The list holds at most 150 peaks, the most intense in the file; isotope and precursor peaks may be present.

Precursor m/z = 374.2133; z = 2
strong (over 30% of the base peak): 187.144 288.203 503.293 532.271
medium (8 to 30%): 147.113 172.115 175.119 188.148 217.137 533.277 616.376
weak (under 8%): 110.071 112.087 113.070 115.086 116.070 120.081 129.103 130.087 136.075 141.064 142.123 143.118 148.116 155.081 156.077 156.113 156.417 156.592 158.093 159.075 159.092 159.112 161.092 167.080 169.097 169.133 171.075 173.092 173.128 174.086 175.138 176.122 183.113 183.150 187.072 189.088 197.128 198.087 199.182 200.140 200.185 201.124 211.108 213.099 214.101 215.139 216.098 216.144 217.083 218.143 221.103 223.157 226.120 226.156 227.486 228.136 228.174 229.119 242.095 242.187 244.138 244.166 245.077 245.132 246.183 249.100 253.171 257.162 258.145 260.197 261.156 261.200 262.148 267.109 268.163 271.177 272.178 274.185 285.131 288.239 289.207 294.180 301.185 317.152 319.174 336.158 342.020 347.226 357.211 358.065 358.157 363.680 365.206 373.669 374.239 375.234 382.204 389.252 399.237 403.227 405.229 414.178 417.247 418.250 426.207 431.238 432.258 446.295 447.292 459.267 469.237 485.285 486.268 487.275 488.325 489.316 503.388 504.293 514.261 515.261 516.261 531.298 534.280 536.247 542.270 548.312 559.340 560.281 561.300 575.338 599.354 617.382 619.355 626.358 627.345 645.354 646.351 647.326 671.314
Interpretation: MLSVAAR, tentative
Fragment ions: 112.087 imm(R-17), 158.093 y1-17, 175.119 y1, 176.122 y1 M+1, 217.137 a2, 218.143 a2 M+1, 245.132 b2, 258.145 SVA internal, 365.206 precursor-18^2+, 399.237 y4-17, 485.285 y5-18, 486.268 y5-17, 487.275 y5-17 M+1, 503.293 y5, 504.293 y5 M+1, 599.354 y6-17, 616.376 y6, 617.382 y6 M+1

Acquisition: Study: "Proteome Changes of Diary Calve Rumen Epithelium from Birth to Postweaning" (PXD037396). organism=Bos taurus. Sample details: strain: Holstein; material: rumen epithelium. The protein sample was treated with trypsin for digestion. Instrument: Q Exactive HF; fragmentation: HCD.